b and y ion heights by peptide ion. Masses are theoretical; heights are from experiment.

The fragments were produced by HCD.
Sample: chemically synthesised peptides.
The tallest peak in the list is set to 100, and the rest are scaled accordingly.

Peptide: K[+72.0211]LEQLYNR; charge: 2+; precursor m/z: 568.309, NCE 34
175.1190	22	y1+
289.1619	8	y2+
314.2074	16	b2+
443.2500	11	b3+
452.2252	17	y3+
565.3093	19	y4+
571.3086	3	b4+
693.3679	29	y5+
822.4105	100	y6+
935.4945	31	y7+

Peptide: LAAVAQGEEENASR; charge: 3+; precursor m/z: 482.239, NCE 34
175.1190	8	y1+
185.1284	8	b2+
262.1510	2	y2+
417.6830	5	y7++
630.7944	39	y12++
666.3129	100	y13++

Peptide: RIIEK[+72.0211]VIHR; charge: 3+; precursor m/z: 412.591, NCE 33
156.5926	13	y2++
175.1190	70	y1+
213.1346	7	y3++
262.6688	1	y4++
270.1924	16	b2+
312.1779	63	y2+
356.7213	3	b5++
362.7269	2	y5++
383.2765	23	b3+
425.2619	100	y3+
512.3191	65	b4+
524.3303	50	y4+
712.4352	39	b5+
724.4464	12	y5+
811.5036	11	b6+
853.4890	5	y6+
924.5877	2	b7+

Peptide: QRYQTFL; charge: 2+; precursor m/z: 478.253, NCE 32
132.1019	35	y1+
279.1703	32	y2+
285.1670	11	b2+
288.6481	13	b4++
339.1719	12	b5++
448.2303	11	b3+
576.2889	45	b4+
677.3365	100	b5+
824.4050	35	b6+

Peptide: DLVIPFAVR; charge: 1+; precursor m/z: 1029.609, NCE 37
175.1190	44	y1+
229.1183	100	b2+
274.1874	8	y2+
328.1867	74	b3+
345.2245	9	y3+
441.2708	6	b4+
492.2929	3	y4+
589.3456	34	y5+
702.4297	6	y6+
801.4981	3	y7+
914.5822	57	y8+

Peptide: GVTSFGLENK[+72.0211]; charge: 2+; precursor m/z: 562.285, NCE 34
157.0972	44	b2+
258.1448	19	b3+
345.1768	4	b4+
390.2003	8	y6++
462.2195	23	y3+
575.3035	18	y4+
632.3250	100	y5+
779.3934	66	y6+
866.4254	42	y7+
967.4731	59	y8+

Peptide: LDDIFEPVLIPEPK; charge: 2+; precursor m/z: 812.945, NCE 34
147.1128	6	y1+
229.1183	24	b2+
244.1656	68	y2+
344.1452	100	b3+
373.2082	1	y3+
446.7787	3	y8++
457.2293	6	b4+
470.2609	98	y4+
583.3450	13	y5+
604.2977	2	b5+
696.4291	8	y6+
733.3403	1	b6+
795.4974	3	y7+
892.5502	47	y8+
929.4615	1	b8+
1021.5928	14	y9+
1168.6613	20	y10+
1281.7454	1	y11+
1396.7722	2	y12+

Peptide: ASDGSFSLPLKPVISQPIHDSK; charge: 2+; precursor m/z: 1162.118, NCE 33
234.1448	7	y2+
349.1718	14	y3+
418.1569	11	b5+
486.2307	59	y4+
565.2253	8	b6+
652.2573	10	b7+
696.3675	80	y6+
765.3414	6	b8+
779.9512	7	y14++
911.4581	24	y8+
1024.5422	15	y9+
1025.5702	10	y19++
1045.5494	7	b20++
1123.6106	6	y10+
1220.6633	100	y11+
1348.7583	19	y12+
1412.7784	6	b14+
1558.8951	93	y14+
1627.8690	8	b16+
1671.9792	9	y15+
1759.0112	8	y16+

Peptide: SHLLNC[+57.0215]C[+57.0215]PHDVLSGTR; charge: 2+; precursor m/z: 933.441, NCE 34
175.1190	11	y1+
225.0982	100	b2+
333.1881	6	y3+
338.1823	86	b3+
420.2201	12	y4+
451.2664	12	b4+
491.2592	3	y9++
533.3042	14	y5+
565.3093	8	b5+
617.7582	2	b10++
632.3726	35	y6+
651.2899	5	y11++
708.3113	5	y12++
725.3399	6	b6+
747.3995	12	y7+
764.8534	5	y13++
821.3954	10	y14++
884.4584	7	y8+
885.3705	6	b7+
889.9249	5	y15++
981.5112	57	y9+
1119.4823	3	b9+
1141.5419	22	y10+
1234.5092	7	b10+
1301.5725	21	y11+
1333.5776	3	b11+
1415.6155	51	y12+
1446.6616	2	b12+
1528.6995	35	y13+
1641.7836	18	y14+

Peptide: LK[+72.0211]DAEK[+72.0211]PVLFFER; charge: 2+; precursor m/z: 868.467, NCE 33
175.1190	24	y1+
304.1616	5	y2+
314.2074	19	b2+
429.2344	21	b3+
451.2299	10	y3+
500.2715	4	b4+
554.3135	2	y8++
598.2984	14	y4+
629.3141	6	b5+
711.3824	8	y5+
810.4509	3	y6+
829.4302	2	b6+
907.5036	100	y7+
1107.6198	33	y8+
1236.6624	22	y9+
1307.6995	26	y10+
1422.7263	70	y11+

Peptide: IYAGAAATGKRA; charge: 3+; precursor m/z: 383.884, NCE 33
216.1399	2	y4++
246.1561	8	y2+
266.6637	20	y5++
277.1547	16	b2+
302.1823	31	y6++
337.7008	49	y7++
373.2194	25	y8++
374.2510	6	y3+
401.7301	54	y9++
431.2725	52	y4+
437.2487	37	y10++
518.7803	5	y11++
532.3202	99	y5+
603.3573	100	y6+
674.3944	69	y7+
745.4315	15	y8+
802.4530	59	y9+
873.4901	16	y10+